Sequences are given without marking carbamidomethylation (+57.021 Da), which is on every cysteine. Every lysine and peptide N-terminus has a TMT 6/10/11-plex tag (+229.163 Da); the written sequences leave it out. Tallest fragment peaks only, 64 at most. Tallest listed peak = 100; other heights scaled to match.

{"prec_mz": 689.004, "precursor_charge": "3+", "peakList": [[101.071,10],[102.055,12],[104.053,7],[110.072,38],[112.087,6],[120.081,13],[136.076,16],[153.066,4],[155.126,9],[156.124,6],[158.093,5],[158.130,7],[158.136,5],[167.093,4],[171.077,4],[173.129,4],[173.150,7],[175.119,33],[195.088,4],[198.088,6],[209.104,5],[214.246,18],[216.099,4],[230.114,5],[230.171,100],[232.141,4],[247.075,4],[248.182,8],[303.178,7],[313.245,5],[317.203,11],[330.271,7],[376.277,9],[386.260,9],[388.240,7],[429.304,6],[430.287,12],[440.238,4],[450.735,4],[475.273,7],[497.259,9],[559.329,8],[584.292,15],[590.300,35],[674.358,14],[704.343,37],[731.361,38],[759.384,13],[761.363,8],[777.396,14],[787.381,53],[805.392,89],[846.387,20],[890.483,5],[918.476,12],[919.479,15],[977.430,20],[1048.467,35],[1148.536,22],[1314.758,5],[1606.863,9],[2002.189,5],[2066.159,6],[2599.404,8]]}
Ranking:
1. SASDNTLVAMDFSGHAGR: secure
Modifications: only the fixed ones
Theoretical neutral mass: 2063.9897 Da
Backbone bonds with an ion: 17 of 17
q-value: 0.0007
From protein: Growth factor receptor-bound protein 7 (GRB7, Q14451)
Residues: 366-383
Taxon: Homo sapiens
Explained peaks:
y1 175.119
y2 232.141
y3 303.178
y4 440.238
y5 497.259
y6 584.292
y7 731.361
y8 846.387
y9 977.430
y10 1048.467
b1 317.203
b2 388.240
b3 475.273
b4 590.300
b5 704.343
b6 805.392
b7 918.476
y1-NH3 158.093
b6-H2O 787.381
a6 777.396
a7 890.483
internal GH-CO 167.093
internal GH 195.088
internal NT-H2O 198.088
internal HA 209.104
internal NT 216.099
internal MD 247.075
M immonium 104.053
H immonium 110.072
R-NH3 immonium 112.087
F immonium 120.081
tag ion 230.171

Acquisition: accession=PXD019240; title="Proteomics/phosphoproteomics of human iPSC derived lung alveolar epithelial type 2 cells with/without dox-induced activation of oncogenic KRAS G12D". Sampled organism(s): Homo sapiens. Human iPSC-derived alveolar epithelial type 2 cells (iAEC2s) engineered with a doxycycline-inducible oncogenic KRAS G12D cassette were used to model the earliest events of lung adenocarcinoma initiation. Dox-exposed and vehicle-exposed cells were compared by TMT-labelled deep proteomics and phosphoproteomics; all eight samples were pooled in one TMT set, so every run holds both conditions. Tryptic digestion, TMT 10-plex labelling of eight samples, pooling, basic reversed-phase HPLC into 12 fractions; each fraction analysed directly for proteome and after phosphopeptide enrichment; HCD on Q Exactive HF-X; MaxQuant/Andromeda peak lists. Sample details: strain: iPSC line with NKX2-1 GFP and SFTPC tdTomato reporters; material: iPSC-derived alveolar epithelial type 2 cells; genotype: doxycycline-inducible KRAS G12D in AAVS1; extract: whole proteome; tmt mix: doxycycline vs vehicle. The digesting enzyme was trypsin. Acquired on Q Exactive HF-X. These are deconvoluted peaks, so an ion of higher charge, the precursor included, can appear at its 1+ m/z.